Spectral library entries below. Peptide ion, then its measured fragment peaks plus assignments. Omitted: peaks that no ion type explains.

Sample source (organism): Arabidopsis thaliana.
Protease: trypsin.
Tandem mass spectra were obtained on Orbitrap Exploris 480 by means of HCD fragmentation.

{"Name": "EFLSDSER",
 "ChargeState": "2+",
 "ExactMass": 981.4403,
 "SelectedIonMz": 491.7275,
 "mz": [120.080, 175.119, 249.124, 277.117, 391.194, 506.221, 593.252, 706.334],
 "i": [313, 334, 535, 153, 341, 183, 1000, 642],
 "label": ["F immonium", "y1", "a2", "b2", "y3", "y4", "y5", "y6"]}
Probability: 0.98

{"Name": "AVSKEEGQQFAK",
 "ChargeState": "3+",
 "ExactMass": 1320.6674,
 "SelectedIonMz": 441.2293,
 "mz": [120.080, 129.102, 130.086, 143.118, 147.113, 171.113, 218.149, 240.132, 327.165, 345.175, 532.765, 576.282, 678.355, 807.399, 936.436],
 "i": [291, 1000, 155, 660, 301, 175, 76, 71, 83, 164, 73, 139, 76, 125, 174],
 "label": ["F immonium", "y1-H2O", "y1-NH3", "a2", "y1", "b2", "y2", "b3-H2O", "internal SKE-H2O", "internal SKE", "y9(2+)", "y10(2+)", "y6", "y7", "y8"]}
Probability: 0.99

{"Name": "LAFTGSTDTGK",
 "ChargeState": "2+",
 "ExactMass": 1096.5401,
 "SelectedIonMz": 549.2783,
 "mz": [120.081, 129.102, 130.086, 147.113, 157.134, 185.128, 186.123, 204.134, 221.128, 249.123, 305.180, 608.289, 665.309, 766.357, 913.427, 984.459],
 "i": [1000, 779, 330, 453, 492, 320, 80, 178, 110, 93, 178, 87, 504, 494, 246, 121],
 "label": ["F immonium", "y1-H2O", "y1-NH3", "y1", "a2", "b2", "y2-H2O", "y2", "internal FT-CO", "internal FT", "y3", "y6", "y7", "y8", "y9", "y10"]}
Probability: 0.99

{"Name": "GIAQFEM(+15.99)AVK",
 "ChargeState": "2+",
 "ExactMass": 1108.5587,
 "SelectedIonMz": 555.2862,
 "mz": [120.081, 129.102, 130.086, 143.118, 147.113, 171.113, 200.104, 242.149, 317.217, 400.255, 593.295, 676.363, 740.363, 851.400, 868.422, 875.466, 939.462],
 "i": [317, 554, 274, 1000, 423, 419, 187, 103, 60, 51, 98, 177, 327, 91, 113, 183, 155],
 "label": ["F immonium", "y1-H2O", "y1-NH3", "a2", "y1", "b2", "internal AQ", "b3", "y3", "y4-CH4SO", "y5", "y6-CH4SO", "y6", "y7-NH3", "y7", "y8-CH4SO", "y8"]}
Probability: 0.99

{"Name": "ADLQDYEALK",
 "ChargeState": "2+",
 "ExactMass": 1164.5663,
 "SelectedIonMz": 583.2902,
 "mz": [129.102, 130.086, 136.076, 147.113, 159.077, 187.071, 242.149, 244.092, 260.196, 331.232, 357.174, 408.140, 460.274, 479.177, 623.339, 738.367, 849.403, 866.421, 979.498],
 "i": [1000, 350, 605, 480, 166, 220, 105, 84, 156, 168, 72, 117, 88, 117, 173, 432, 252, 267, 110],
 "label": ["y1-H2O", "y1-NH3", "Y immonium", "y1", "a2", "b2", "internal LQ", "internal QD", "y2", "y3", "internal DLQ", "internal DYE", "y4", "internal DYEA", "y5", "y6", "y7-NH3", "y7", "y8"]}
Probability: 0.99